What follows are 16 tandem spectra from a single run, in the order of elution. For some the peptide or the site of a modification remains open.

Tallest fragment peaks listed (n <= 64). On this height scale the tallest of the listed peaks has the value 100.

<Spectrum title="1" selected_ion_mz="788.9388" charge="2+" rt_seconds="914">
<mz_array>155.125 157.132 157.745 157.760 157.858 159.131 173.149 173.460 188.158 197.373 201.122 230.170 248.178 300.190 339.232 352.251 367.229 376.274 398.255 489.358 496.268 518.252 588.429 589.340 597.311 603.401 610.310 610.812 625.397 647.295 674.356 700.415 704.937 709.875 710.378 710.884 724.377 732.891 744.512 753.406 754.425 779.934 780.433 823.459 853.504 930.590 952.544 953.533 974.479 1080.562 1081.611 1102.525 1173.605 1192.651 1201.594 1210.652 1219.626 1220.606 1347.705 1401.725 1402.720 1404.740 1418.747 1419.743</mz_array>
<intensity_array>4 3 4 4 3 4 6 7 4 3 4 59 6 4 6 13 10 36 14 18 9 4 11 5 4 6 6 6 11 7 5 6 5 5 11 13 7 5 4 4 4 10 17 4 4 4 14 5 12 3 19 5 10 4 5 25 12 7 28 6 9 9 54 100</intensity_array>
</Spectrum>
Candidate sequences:
#1 (tmt)-HEEVVEQVK(tmt) with a sodium ion in place of a proton (+21.982 Da); the site is not settled, very likely, 90%
Fragment matches: tag ion at 230.17, a1 at 339.23, b1 at 367.23, y1 at 376.27, b2 at 496.27, a3 at 597.31, y3 at 603.40, b4 at 724.38, y4 at 754.43, precursor-H2O^2 at 779.93, precursor-NH3^2 at 780.43, b5 at 823.46, y5 at 853.50, b6 at 974.48, y7 at 1081.61, b7 at 1102.53, a8 at 1173.61, y8-H2O at 1192.65, b8 at 1201.59, y8 at 1210.65

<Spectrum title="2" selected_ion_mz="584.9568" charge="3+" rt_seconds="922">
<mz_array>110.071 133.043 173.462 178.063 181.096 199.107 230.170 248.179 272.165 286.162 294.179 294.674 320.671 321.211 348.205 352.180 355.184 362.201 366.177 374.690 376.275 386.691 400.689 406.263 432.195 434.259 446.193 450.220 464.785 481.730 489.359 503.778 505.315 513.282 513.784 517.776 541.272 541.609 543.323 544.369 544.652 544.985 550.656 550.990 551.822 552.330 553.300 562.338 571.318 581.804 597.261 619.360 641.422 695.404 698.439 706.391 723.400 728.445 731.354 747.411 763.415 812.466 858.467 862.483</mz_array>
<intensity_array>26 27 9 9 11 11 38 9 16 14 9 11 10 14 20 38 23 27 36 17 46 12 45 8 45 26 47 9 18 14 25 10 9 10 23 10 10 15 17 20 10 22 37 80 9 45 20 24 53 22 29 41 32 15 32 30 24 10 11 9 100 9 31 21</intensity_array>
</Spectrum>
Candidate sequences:
#1 (tmt)-GFHC(cam)C(cam)VGSGGEK(tmt), near certain, 99%
Molecular formula: C68[13C]8H119N19[15N]2O22S2
Fragment matches: immonium H at 110.07, immonium C(cam) at 133.04, tag ion at 230.17, b3^2 at 286.16, b4^2 at 366.18, y1 at 376.28, a2 at 406.26, b2 at 434.26, b5^2 at 446.19, y2 at 505.32, a3 at 543.32, y3 at 562.34, b3 at 571.32, y4 at 619.36, y5 at 706.39, b4 at 731.35, y6 at 763.42, y7 at 862.48

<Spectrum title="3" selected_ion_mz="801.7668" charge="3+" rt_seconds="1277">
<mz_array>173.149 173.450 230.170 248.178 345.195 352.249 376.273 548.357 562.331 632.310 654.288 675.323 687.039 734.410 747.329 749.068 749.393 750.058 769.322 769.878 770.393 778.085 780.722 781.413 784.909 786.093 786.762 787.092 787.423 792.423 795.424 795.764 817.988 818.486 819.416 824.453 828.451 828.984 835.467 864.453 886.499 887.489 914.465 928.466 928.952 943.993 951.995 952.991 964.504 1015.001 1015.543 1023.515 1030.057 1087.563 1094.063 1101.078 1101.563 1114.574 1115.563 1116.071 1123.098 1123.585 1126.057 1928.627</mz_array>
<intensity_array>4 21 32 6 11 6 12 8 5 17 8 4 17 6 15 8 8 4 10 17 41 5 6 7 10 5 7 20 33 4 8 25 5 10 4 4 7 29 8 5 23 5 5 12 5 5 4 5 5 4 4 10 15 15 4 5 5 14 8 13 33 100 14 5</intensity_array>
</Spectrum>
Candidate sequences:
#1 (tmt)-DATDDK(tmt)VTIESAEATK(tmt) and a sodium ion in place of a proton (+21.982 Da), position not fixed by the fragments, toss-up, 40%
Fragment matches: tag ion at 230.17, b1 at 345.20, y1 at 376.27, y3 at 548.36, b4 at 632.31, b5 at 747.33, b10^2 at 784.91, precursor-H2O^3 at 795.76, b11-H2O^2 at 819.42, y11^2 at 828.98, y6 at 835.47, y12^2 at 886.50, b13^2 at 928.47, y13^2 at 943.99, y15^2 at 1030.06, b6-NH3 at 1087.56

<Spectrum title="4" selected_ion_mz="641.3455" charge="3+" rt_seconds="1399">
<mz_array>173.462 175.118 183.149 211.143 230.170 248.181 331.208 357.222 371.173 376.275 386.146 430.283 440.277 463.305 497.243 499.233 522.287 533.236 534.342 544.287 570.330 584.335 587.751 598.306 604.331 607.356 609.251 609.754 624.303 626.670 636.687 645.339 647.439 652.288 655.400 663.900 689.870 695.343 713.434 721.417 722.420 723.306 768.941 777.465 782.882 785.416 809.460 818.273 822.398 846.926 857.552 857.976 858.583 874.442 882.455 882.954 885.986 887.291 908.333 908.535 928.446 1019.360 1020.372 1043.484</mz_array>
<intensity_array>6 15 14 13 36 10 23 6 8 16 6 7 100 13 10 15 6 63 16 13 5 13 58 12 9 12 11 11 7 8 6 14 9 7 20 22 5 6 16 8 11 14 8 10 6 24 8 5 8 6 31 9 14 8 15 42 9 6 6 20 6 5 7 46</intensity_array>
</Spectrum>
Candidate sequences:
#1 (tmt)-GQETPGEDPLLASK(tmt) with a sodium ion in place of a proton (+21.982 Da) (unlocalised), toss-up, 40%
Fragment matches: tag ion at 230.17, y1 at 376.28, y2 at 463.31, y3 at 534.34, b3 at 544.29, b4 at 645.34, y11^2 at 689.87, y6 at 857.55, b7 at 928.45

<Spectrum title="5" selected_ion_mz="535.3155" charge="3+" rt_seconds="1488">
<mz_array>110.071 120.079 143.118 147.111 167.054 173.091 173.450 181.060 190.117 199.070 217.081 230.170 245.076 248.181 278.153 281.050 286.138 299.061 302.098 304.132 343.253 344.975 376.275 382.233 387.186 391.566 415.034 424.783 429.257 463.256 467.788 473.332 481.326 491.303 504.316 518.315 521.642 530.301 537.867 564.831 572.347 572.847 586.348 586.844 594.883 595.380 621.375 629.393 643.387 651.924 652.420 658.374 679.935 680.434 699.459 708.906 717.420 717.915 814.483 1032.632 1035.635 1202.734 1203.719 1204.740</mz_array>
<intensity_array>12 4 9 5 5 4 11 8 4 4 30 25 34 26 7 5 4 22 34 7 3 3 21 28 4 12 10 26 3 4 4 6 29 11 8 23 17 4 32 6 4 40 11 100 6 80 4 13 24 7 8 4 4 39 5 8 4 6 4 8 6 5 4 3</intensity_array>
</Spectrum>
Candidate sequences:
#1 DEGIDLLK(tmt)DK(tmt), near certain, 99%
Molecular formula: C65[13C]8H124N14[15N]2O23
Fragment matches: a2 at 217.08, tag ion at 230.17, b2 at 245.08, internal-GID at 286.14, b3 at 302.10, y1 at 376.28, y3^2 at 424.78, y4^2 at 481.33, y2 at 491.30, y5^2 at 537.87, y6^2 at 595.38, y7^2 at 651.92, y7^2 M+1 at 652.42, y8^2 at 680.43, internal-DLLK(tmt) at 699.46

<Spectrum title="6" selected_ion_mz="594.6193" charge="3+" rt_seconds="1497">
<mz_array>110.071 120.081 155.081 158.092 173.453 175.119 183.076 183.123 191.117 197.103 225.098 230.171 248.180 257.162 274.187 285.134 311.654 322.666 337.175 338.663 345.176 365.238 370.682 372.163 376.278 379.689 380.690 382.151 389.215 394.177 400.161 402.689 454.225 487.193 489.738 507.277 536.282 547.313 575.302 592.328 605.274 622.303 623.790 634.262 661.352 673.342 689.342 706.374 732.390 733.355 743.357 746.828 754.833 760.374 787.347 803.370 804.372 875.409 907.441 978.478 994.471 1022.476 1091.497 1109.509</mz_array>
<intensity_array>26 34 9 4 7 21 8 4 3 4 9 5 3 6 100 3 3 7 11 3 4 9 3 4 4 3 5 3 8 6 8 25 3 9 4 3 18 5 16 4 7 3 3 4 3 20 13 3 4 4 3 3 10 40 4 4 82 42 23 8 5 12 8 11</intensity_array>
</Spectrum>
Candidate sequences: no peptide assigned

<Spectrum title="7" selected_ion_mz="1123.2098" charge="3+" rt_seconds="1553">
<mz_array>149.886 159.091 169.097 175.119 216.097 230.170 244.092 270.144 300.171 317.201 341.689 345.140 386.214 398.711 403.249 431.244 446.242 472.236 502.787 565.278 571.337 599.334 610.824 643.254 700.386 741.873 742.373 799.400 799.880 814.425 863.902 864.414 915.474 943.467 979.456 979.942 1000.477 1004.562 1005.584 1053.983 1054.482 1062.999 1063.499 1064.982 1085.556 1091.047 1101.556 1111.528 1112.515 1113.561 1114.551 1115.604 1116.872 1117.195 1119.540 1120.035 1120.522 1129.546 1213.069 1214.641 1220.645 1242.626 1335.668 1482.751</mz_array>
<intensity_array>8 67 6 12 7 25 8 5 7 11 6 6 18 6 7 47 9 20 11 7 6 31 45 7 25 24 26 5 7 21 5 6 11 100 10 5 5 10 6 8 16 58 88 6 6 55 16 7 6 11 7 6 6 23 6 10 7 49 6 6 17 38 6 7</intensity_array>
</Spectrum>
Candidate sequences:
#1 (tmt)-SNPATNEWIPATEEDFDSESSSK(tmt)PNR via the M+1 peak, near certain, 99%
Molecular formula: C138[13C]8H222N36[15N]2O53
Fragment matches: immonium W at 159.09, internal-PA at 169.10, y1 at 175.12, internal-TN at 216.10, tag ion at 230.17, internal-NE at 244.09, internal-PAT at 270.14, internal-WI at 300.17, b1 at 317.20, internal-TNE at 345.14, y3 at 386.21, a2 at 403.25, b2 at 431.24, y7^2 at 502.79, a4 at 571.34, b4 at 599.33, y9^2 at 610.82, internal-PATEED at 643.25, b5 at 700.39, y11^2 at 741.87, y11^2 M+1 at 742.37, b6 at 814.43, y13^2 at 863.90, a7 at 915.47, b7 at 943.47, y24^3 at 979.46, y7 at 1004.56, y17-H2O^2 at 1053.98, y17-NH3^2 at 1054.48, y17^2 at 1063.00, y17^2 M+1 at 1063.50, a8 at 1101.56, b8-H2O at 1111.53, b8-NH3 at 1112.52, y8-H2O at 1115.60, precursor-H2O^3 at 1116.87, precursor-NH3^3 at 1117.20, y18^2 at 1119.54, y18^2 M+1 at 1120.04, b8 at 1129.55, a9 at 1214.64, y9 at 1220.65, b9 at 1242.63, y10 at 1335.67

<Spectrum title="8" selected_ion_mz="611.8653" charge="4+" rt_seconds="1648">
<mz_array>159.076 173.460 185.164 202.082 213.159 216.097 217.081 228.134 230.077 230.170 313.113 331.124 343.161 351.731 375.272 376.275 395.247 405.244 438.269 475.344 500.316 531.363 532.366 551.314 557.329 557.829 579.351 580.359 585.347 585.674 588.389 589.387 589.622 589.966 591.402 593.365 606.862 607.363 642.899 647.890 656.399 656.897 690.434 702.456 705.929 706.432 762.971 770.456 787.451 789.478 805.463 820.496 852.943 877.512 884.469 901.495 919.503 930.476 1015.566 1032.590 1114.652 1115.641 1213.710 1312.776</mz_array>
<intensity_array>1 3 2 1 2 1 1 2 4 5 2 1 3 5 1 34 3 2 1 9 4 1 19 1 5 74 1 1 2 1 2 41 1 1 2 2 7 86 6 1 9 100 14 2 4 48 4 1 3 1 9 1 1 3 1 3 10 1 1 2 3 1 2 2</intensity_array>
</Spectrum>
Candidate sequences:
#1 (tmt)-K(tmt)DSPLDVVVINDTGGVK(tmt) via the M+1 peak, near certain, 99%
Molecular formula: C100[13C]12H190N23[15N]3O33
Fragment matches: internal-TG at 159.08, internal-VI-CO at 185.16, internal-ND-CO at 202.08, internal-VI at 213.16, internal-TGG at 216.10, internal-DT at 217.08, internal-IN at 228.13, internal-ND at 230.08, tag ion at 230.17, internal-NDT-H2O at 313.11, internal-NDT at 331.12, internal-IND at 343.16, b2^2 at 351.73, y1 at 376.28, b3^2 at 395.25, y2 at 475.34, b5^2 at 500.32, y3 at 532.37, y9-H2O^2 at 557.33, b6^2 at 557.83, y4 at 589.39, y10-H2O^2 at 606.86, b7^2 at 607.36, b8-H2O^2 at 647.89, y11-H2O^2 at 656.40, b8^2 at 656.90, y5 at 690.43, b2 at 702.46, b9^2 at 706.43, b10^2 at 762.97, y13-H2O^2 at 770.46, y6-H2O at 787.45, y6 at 805.46, b12^2 at 877.51, y7-H2O at 901.50, y7 at 919.50, y8-NH3 at 1015.57, y8 at 1032.59, b6 at 1114.65, b7 at 1213.71, b8 at 1312.78

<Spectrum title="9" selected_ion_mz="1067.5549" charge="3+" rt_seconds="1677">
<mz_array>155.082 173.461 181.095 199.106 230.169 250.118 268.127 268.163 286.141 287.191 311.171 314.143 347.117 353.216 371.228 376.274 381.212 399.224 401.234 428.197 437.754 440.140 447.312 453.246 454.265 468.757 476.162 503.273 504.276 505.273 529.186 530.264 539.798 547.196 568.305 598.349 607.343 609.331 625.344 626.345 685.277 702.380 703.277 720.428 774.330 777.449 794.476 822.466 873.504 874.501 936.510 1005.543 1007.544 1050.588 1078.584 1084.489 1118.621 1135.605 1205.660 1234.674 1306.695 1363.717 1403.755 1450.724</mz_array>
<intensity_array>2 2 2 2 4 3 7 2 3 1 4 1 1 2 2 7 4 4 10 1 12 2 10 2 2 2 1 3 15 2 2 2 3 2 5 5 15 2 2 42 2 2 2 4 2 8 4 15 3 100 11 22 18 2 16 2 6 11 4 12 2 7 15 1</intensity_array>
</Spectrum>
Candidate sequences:
#1 (tmt)-GNPQPVNAAGVESGSDAP(ox)TSLMPGLC(cam)AK(tmt) via the M+1 peak, very likely, 90%
Molecular formula: C129[13C]8H225N35[15N]2O46S2
Fragment matches: internal-PG at 155.08, tag ion at 230.17, internal-GVE-H2O at 268.13, internal-PGL at 268.16, internal-GVE at 286.14, b1 at 287.19, internal-PVN at 311.17, internal-NAAG at 314.14, internal-SGSD at 347.12, y1 at 376.27, b2 at 401.23, internal-PGLC(cam) at 428.20, y6^2 at 437.75, y2 at 447.31, internal-PVNAA at 453.25, y7^2 at 503.27, a4 at 598.35, y3 at 607.34, b4 at 626.35, y4 at 720.43, y5 at 777.45, a6 at 794.48, b6 at 822.47, y6 at 874.50, b7 at 936.51, y7 at 1005.54, b8 at 1007.54, a9 at 1050.59, b9 at 1078.58, y8 at 1118.62, b10 at 1135.61, y9 at 1205.66, b11 at 1234.67, y10 at 1306.70, b12 at 1363.72

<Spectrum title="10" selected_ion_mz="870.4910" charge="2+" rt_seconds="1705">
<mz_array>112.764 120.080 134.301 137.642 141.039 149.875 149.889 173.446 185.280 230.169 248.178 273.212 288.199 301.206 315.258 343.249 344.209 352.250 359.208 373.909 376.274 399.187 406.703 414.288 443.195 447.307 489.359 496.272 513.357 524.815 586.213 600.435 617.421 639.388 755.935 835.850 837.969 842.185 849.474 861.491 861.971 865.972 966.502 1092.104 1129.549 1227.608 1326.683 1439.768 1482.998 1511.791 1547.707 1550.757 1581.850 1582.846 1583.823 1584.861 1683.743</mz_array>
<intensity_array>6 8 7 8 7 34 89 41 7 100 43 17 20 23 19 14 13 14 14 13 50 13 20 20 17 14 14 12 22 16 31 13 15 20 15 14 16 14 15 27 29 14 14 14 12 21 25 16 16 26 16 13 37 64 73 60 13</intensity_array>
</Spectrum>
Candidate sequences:
#1 (tmt)-AIVWSGEELGAK(tmt) and a sodium ion in place of a proton (+21.982 Da), position not fixed by the fragments, very likely, 90%
Fragment matches: tag ion at 230.17, a1 at 273.21, b1 at 301.21, y1 at 376.27, b2 at 414.29, y2 at 447.31, b3 at 513.36, y4 at 617.42, precursor-H2O^2 at 861.49, precursor-NH3^2 at 861.97, y9 at 1227.61, y10 at 1326.68, y11 at 1439.77

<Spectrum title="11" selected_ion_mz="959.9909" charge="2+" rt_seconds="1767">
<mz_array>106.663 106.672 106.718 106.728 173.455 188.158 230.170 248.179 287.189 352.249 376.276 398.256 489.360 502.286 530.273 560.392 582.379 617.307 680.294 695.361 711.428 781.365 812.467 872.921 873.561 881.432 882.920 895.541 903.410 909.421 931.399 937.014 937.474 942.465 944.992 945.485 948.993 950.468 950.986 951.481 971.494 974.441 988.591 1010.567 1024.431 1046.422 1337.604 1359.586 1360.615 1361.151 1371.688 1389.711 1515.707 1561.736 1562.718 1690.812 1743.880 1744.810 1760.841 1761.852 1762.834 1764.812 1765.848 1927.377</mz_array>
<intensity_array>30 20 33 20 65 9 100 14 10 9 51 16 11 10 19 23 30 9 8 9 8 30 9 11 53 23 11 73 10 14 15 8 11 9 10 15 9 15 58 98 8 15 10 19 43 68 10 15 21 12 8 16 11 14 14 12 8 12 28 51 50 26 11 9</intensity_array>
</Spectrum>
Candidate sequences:
#1 (tmt)-GNESYEDAIEALK(tmt) and a sodium ion in place of a proton (+21.982 Da), position not fixed by the fragments, very likely, 90%
Fragment matches: tag ion at 230.17, b1 at 287.19, y1 at 376.28, y2 at 489.36, a3 at 502.29, b3 at 530.27, y3 at 560.39, b4 at 617.31, y10^2 at 695.36, y4 at 711.43, y6 at 895.54, b6 at 909.42, precursor-H2O^2 at 950.99, precursor-NH3^2 at 951.48, y7 at 1010.57, b7 at 1024.43, b10 at 1359.59, y10-H2O at 1371.69, y10 at 1389.71

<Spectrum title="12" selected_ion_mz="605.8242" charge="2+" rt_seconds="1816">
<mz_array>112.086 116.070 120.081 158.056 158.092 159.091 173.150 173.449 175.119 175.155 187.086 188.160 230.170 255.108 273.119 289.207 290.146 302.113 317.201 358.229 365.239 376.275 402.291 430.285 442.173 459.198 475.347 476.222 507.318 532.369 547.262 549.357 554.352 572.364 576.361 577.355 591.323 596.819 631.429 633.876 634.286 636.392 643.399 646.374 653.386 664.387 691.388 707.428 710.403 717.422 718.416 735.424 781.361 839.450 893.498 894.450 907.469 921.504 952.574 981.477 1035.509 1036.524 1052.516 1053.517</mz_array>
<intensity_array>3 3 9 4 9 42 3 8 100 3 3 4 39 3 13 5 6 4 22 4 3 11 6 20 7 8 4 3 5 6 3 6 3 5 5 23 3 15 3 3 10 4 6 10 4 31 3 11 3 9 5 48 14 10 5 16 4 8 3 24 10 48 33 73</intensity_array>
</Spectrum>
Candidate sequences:
#1 (tmt)-SLFSAWDR, near certain, 99%
Molecular formula: C53[13C]4H84N13[15N]O15
Fragment matches: immonium R-NH3 at 112.09, immonium F at 120.08, y1-NH3 at 158.09, immonium W at 159.09, y1 at 175.12, tag ion at 230.17, y2-NH3 at 273.12, a1 at 289.21, y2 at 290.15, internal-WD at 302.11, b1 at 317.20, a2 at 402.29, b2 at 430.29, y3-NH3 at 459.20, y3 at 476.22, y4 at 547.26, a3 at 549.36, b3 at 577.36, precursor-H2O^2 at 596.82, y5 at 634.29, a4 at 636.39, b4-H2O at 646.37, b4 at 664.39, a5 at 707.43, b5-H2O at 717.42, b5 at 735.42, y6 at 781.36, y7 at 894.45, b6 at 921.50, b7 at 1036.52

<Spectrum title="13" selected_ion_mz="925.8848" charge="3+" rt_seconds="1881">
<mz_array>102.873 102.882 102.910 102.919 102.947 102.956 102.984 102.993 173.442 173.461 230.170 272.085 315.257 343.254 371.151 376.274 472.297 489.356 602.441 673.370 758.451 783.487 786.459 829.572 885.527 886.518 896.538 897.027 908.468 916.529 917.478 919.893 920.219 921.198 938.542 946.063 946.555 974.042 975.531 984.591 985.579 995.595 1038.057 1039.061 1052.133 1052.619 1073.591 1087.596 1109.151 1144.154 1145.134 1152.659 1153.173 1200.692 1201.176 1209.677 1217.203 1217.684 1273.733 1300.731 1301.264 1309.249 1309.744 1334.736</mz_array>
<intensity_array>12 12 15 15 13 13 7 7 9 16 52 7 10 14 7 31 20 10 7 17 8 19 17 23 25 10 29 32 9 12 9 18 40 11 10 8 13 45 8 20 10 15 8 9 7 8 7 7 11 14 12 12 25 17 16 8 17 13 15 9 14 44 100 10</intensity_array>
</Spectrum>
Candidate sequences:
#1 (tmt)-LESNIVVPEIK(tmt)EDQVLIK(tmt) plus a sodium ion in place of a proton (+21.982 Da), site not determined, very likely, 90%
Fragment matches: tag ion at 230.17, a1 at 315.26, b1 at 343.25, y1 at 376.27, b2 at 472.30, y2 at 489.36, y3 at 602.44, b4 at 673.37, b5 at 786.46, y5 at 829.57, b6 at 885.53, y11^2 at 896.54, b12^2 at 916.53, precursor-H2O^3 at 919.89, precursor-NH3^3 at 920.22, y12^2 at 946.06, b13^2 at 974.04, b7 at 984.59, y13^2 at 995.60, b14^2 at 1038.06, y14^2 at 1052.13, b15^2 at 1087.60, y15^2 at 1109.15, b16^2 at 1144.15, y16^2 at 1152.66, b17^2 at 1200.69, y17^2 at 1217.20

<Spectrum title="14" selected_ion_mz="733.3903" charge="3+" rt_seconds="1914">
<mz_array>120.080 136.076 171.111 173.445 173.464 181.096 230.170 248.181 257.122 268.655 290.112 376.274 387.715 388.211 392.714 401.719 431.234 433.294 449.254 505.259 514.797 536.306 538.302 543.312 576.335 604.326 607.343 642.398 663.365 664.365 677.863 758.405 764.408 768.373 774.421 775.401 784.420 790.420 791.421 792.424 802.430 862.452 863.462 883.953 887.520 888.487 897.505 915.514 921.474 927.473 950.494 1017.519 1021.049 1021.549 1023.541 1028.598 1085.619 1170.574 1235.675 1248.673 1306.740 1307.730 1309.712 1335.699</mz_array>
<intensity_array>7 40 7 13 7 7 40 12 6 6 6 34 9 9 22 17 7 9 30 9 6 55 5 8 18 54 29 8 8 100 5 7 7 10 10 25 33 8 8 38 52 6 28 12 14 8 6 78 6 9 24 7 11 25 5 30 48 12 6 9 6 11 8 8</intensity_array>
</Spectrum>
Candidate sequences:
#1 (tmt)-GW(diox)VPTLLGYSAQGAC(cam)K(tmt), very likely, 90%
Molecular formula: C93[13C]8H158N22[15N]2O28S
Fragment matches: immonium Y at 136.08, internal-LG at 171.11, tag ion at 230.17, internal-AQG at 257.12, y2^2 at 268.66, y1 at 376.27, b2 at 505.26, y2 at 536.31, a3 at 576.34, b3 at 604.33, y3 at 607.34, y4 at 664.37, y5-NH3 at 775.40, b5-H2O at 784.42, y5 at 792.42, b5 at 802.43, y6 at 863.46, a6 at 887.52, b6-H2O at 897.51, b6 at 915.51, y7 at 950.49, b7 at 1028.60, b8 at 1085.62, y9 at 1170.57, b9 at 1248.67, b10 at 1335.70

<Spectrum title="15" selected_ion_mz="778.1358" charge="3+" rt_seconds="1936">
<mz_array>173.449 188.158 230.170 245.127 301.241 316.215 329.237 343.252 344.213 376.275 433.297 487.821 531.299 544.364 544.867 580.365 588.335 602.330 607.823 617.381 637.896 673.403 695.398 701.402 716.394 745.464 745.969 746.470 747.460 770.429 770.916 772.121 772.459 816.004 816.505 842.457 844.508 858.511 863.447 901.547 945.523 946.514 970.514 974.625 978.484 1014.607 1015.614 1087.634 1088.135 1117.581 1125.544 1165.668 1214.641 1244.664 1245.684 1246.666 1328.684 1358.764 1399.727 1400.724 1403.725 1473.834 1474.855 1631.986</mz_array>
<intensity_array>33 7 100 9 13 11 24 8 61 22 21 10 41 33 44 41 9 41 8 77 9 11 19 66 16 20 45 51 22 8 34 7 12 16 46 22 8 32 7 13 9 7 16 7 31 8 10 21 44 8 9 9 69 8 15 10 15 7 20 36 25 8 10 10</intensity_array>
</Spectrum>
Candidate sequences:
#1 (tmt)-VSDAVPFLADLK(tmt)PSGK(tmt) via the M+1 peak, near certain, 99%
Molecular formula: C99[13C]12H182N21[15N]3O29
Fragment matches: tag ion at 230.17, a1 at 301.24, b1 at 329.24, y1 at 376.28, y2 at 433.30, y5^2 at 487.82, b3 at 531.30, y6^2 at 544.36, y6^2 M+1 at 544.87, b4 at 602.33, y4 at 617.38, a5 at 673.40, b5 at 701.40, precursor-NH3^3 at 772.12, precursor-NH3^3 M+1 at 772.46, y11^2 at 816.00, y11^2 M+1 at 816.51, b7 at 945.52, y5 at 974.63, b10 at 1244.66

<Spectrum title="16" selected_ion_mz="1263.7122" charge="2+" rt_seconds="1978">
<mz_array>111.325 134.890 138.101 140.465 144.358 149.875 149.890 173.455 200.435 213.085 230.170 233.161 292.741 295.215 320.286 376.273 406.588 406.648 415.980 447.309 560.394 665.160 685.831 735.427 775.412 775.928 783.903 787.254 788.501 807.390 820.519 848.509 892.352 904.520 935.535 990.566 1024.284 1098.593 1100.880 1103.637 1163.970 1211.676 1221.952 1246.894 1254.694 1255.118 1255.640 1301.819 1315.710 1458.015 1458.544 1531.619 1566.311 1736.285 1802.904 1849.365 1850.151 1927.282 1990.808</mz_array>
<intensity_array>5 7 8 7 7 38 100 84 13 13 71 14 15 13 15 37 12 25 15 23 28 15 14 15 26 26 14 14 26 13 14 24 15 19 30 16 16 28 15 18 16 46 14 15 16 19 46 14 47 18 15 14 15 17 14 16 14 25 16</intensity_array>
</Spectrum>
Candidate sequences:
#1 K(tmt)FETLSYLPDLSDVELAK(tmt), likely, 70%
#2 (tmt)-KFETLSYLPDLSDVELAK(tmt), long shot, 25%
The fragments leave the site open.
Fragment matches for the first candidate: tag ion at 230.17, y1 at 376.27, y2 at 447.31, y3 at 560.39, b4 at 735.43, y5 at 788.50, b5 at 848.51, b6 at 935.54, y7 at 990.57, b7 at 1098.59, y8 at 1103.64, b8 at 1211.68, precursor-H2O^2 at 1254.69, y10 at 1315.71

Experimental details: Organism of origin: Arabidopsis thaliana. Sample details: material: seedling. The proteins had been digested by trypsin. How were the spectra acquired? On Q Exactive, using HCD.